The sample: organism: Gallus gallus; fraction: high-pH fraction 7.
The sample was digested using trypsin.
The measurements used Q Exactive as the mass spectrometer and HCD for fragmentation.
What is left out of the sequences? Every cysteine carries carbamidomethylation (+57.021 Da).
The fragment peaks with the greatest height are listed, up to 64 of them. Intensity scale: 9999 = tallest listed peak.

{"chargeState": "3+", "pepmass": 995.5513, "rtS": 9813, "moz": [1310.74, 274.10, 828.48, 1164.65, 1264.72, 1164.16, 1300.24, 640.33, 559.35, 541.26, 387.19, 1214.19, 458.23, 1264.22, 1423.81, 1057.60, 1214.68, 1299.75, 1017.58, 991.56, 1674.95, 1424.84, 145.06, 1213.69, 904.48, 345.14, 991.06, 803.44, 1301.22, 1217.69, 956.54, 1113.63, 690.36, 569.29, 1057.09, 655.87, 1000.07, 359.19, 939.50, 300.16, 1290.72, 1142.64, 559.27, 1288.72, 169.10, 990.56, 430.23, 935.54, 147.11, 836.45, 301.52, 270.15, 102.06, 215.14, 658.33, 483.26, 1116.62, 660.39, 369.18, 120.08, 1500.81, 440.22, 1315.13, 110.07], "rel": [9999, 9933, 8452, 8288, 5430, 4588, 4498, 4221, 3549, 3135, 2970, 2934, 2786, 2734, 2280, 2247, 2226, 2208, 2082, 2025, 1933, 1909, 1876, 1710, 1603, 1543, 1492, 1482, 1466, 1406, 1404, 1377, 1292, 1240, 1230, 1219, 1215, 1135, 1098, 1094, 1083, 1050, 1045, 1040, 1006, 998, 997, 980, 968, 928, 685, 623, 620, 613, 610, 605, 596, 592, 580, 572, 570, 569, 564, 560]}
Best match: SGEIATVTIDQPVHIIPASVQPATPTTIK
Reliability: near certain
Runners-up: none found
PTMs: none
Chemical formula: C133H222N34O43
Monoisotopic mass: 2983.6230 Da
Mass error: +3.0 ppm
Bonds covered: 18 of 28
Observed mass: 2983.632 Da
Residues whose order the peaks leave open: S1-G2, D10-Q11, P12-I15, S19-V20, P22-A23, P25-I28
Ions assigned:
mz,ion
147.11,y(1)
559.35,y(5)
660.39,y(6)
828.48,y(8)
956.54,y(9)
1142.64,y(11)
1213.69,y(12)
1310.74,y(13)
655.87,y(13)^2
1423.81,y(14)
935.54,y(18)^2
1057.09,y(20)^2
1113.63,y(21)^2
1164.16,y(22)^2
1264.22,y(24)^2
1299.75,y(25)^2
145.06,b(2)
274.10,b(3)
387.19,b(4)
458.23,b(5)
559.27,b(6)
658.33,b(7)
939.50,y(9)-NH3
990.56,y(19)-H2O^2
991.06,y(19)-NH3^2
1290.72,y(25)-H2O^2
369.18,b(4)-H2O
440.22,b(5)-H2O
541.26,b(6)-H2O
640.33,b(7)-H2O
359.19,a(4)
430.23,a(5)
169.10,internal PA
215.14,internal TI
270.15,internal PAT
300.16,internal GEI
483.26,internal PASVQ
569.29,internal PATPTT
102.06,imm. E
110.07,imm. H
991.56,y(19)-NH3^2+i
1057.60,y(20)^2+i
1264.72,y(24)^2+i